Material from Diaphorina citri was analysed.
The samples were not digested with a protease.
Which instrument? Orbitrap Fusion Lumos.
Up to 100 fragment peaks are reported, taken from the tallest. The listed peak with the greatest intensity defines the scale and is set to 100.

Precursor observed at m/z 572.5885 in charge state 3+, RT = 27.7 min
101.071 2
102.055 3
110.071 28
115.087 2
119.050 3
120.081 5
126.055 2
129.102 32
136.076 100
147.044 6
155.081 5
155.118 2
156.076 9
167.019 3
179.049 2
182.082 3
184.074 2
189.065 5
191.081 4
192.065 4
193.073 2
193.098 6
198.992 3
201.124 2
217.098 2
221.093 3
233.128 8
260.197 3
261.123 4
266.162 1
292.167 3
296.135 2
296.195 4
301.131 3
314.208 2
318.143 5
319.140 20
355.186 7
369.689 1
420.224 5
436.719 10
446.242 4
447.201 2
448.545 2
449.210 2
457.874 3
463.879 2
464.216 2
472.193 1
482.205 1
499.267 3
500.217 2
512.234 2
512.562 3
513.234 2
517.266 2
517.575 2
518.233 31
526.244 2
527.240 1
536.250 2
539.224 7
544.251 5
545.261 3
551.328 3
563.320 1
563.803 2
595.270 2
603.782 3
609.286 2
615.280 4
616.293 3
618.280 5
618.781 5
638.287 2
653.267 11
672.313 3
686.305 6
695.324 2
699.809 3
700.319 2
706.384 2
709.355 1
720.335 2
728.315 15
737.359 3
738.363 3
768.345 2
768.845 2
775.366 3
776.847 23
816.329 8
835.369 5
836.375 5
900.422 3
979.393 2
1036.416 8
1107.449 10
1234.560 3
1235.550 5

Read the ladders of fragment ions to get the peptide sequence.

The precursor at m/z 572.5885, charge 3+, has a neutral mass of 1714.744 Da.

The y series is read from the C-terminus and starts from water plus a proton (19.018):
y1 182.082: +163.064 = Y
y2 319.140: +137.058 = H
y3 482.205: +163.065 = Y
y4 539.224: +57.019 = G
y5 653.267: +114.043 = N
y6 816.329: +163.062 = Y
y7 979.393: +163.064 = Y
y8 1036.416: +57.023 = G
y9 1107.449: +71.033 = A
y10 1235.550: +128.101 = K
From the end of the y ladder to the whole peptide (MH+): 480.20 = a gap (residues unknown)

Reading the b ions from the N-terminus, with a proton (1.007) as the start:
b2 261.123: +260.116 = a gap that fits L/I + M(+15.99), or P + Y (order open)
b3 318.143: +57.020 = G
b ion 737.359: +419.216 = a gap (residues unknown)
b ion 900.422: +163.063 = Y
b ion 1234.560: +334.138 = a gap (residues unknown)
Interval from the last b ion to the full peptide (MH+ less H2O): 463.18 = a gap (residues unknown)

Given the precursor mass, the b ion at 318.143 and the y ion at 1235.550 break bonds that are 163.07 apart: Y

Result: {260.116}GYKAGYYNGYHY, incomplete where a mass is shown.

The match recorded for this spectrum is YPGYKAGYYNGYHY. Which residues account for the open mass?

The gap of 260.116 is YP, calculated 260.116.
Calculated mass 1714.742 Da; observed 1714.744 Da.

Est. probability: 0.99
Peak labels: immonium H (110.071), immonium Y (136.076), int(PG) (155.081), y1 (182.082), int(GY-CO) (193.098), int(GY) (221.093), a2 (233.128), b2 (261.123), int(YK) (292.167), y2-H2O (301.131), b3 (318.143), y2 (319.140), int(GYKA) (420.224), int(PGYK) (446.242), int(NGYH) (472.193), y3 (482.205), y13^3 (518.233), y4 (539.224), y10^2 (618.280), y10^2 M+1 (618.781), y5 (653.267), y11^2 (699.809), b7-NH3 (720.335), y12^2 (728.315), b7 (737.359), y13^2 (776.847), y6 (816.329), b8 (900.422), y7 (979.393), y8 (1036.416), y9 (1107.449), b11 (1234.560), y10 (1235.550)